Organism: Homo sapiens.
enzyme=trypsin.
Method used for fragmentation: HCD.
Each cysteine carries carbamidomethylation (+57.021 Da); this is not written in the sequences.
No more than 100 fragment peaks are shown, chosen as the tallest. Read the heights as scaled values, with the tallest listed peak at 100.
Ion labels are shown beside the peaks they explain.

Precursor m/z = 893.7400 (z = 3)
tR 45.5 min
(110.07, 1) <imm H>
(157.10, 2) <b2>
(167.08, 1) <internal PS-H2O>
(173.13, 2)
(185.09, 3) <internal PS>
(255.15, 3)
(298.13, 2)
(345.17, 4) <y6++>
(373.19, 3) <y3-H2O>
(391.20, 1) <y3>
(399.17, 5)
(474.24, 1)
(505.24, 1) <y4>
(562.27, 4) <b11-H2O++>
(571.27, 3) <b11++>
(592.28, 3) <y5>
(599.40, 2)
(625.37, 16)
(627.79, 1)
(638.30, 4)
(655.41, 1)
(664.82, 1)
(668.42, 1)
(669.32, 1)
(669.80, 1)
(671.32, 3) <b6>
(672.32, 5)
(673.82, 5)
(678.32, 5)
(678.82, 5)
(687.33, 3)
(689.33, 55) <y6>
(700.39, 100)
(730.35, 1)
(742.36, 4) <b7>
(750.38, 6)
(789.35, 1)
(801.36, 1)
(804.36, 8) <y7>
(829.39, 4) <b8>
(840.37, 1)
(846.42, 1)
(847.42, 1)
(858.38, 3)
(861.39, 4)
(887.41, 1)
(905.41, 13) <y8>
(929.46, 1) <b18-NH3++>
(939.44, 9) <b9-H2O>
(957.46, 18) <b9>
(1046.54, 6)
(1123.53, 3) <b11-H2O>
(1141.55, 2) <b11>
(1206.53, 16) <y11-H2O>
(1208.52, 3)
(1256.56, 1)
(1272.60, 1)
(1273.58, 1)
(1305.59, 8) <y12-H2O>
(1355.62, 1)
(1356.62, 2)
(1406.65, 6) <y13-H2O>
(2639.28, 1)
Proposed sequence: VGETFHASQPSLTVDGFTDPSNSER selected as M+1
Match confidence: strong
Elemental formula: C114H172N32O43 | Calculated mass: 2677.2256 Da | Matched intensity: 47% | Cleavages seen: 12 of 24 | Protein: Mothers against decapentaplegic homolog 2 (SMAD2, Q15796) | Position in protein: 286-310